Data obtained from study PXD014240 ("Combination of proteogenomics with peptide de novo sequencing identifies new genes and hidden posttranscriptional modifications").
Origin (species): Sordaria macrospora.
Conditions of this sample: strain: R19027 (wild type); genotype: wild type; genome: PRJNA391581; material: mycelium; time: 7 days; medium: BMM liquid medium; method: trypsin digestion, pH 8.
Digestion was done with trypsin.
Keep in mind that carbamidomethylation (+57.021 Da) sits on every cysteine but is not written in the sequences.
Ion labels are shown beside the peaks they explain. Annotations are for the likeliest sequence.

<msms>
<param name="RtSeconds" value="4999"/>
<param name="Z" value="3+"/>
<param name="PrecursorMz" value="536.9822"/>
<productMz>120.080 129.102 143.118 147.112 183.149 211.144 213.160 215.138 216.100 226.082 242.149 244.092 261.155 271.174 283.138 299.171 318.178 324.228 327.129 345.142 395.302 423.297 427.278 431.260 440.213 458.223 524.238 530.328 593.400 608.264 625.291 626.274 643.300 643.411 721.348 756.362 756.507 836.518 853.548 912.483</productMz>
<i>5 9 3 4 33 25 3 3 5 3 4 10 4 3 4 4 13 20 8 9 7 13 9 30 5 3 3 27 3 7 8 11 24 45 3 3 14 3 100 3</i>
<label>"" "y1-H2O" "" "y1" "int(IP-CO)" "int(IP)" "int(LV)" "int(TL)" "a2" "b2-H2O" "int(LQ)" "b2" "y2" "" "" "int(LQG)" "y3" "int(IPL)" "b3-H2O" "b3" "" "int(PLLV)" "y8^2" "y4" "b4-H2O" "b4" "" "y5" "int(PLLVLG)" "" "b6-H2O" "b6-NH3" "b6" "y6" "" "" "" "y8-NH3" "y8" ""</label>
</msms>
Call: NETLQGIPLLVLGNK
Est. probability: 0.99
Mods: none
Molecular formula: C72H125N19O22
Monoisotopic mass: 1607.9247 Da
Precursor mass error: +0.1 ppm
Matched intensity: 89%
Cleavages seen: 11 of 14
Protein match: ADP-ribosylation factor family protein (SMACR_04918, A0A8S8ZPC8)
Organism: Sordaria macrospora
Order not fixed by the main ion series: N1-E2, Q5-G6, P8-L9